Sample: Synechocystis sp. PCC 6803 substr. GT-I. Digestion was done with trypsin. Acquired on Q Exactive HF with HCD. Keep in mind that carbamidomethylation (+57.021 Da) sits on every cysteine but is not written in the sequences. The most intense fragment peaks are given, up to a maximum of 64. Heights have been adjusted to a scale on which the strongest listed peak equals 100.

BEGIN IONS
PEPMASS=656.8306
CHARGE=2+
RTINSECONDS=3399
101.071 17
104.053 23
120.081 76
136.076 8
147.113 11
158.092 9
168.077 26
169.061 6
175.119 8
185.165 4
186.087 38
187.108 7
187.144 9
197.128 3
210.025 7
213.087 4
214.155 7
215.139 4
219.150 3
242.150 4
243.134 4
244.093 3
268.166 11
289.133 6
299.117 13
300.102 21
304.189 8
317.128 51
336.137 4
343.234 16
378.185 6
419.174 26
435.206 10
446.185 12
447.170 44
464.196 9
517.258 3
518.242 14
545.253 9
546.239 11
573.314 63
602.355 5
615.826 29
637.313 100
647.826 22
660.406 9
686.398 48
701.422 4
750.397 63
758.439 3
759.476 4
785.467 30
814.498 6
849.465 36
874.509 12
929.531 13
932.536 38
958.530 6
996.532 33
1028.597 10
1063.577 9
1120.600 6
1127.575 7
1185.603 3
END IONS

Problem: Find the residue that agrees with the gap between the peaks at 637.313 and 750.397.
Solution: The gap is 113.084, which matches leucine or isoleucine (L/I), residue mass 113.084.

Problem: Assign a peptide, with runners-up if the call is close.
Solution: QGMFVLPFM(ox)AR, 99%

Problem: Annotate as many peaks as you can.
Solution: 637.313 is y5, 120.081 is imm(F), 573.314 is y5-CH4SO, 750.397 is y6, 317.128 is b3, 686.398 is y6-CH4SO, 447.170 is b4-NH3, 186.087 is b2, 932.536 is y8-CH4SO, 849.465 is y7, 996.532 is y8, 785.467 is y7-CH4SO, 168.077 is b2-H2O, 104.053 is imm(M), 647.826 is precursor-H2O^2+, 300.102 is b3-NH3, 101.071 is a1, 299.117 is b3-H2O, 446.185 is b4-H2O, 546.239 is b5-NH3, 435.206 is int. GMFV, 158.092 is a2, 545.253 is b5-H2O, 1063.577 is y9-CH4SO, 464.196 is b4, 175.119 is y1, 1127.575 is y9, 378.185 is int. MFV, 289.133 is a3, 169.061 is b2-NH3, 1120.600 is y10-CH4SO, 336.137 is int. GMF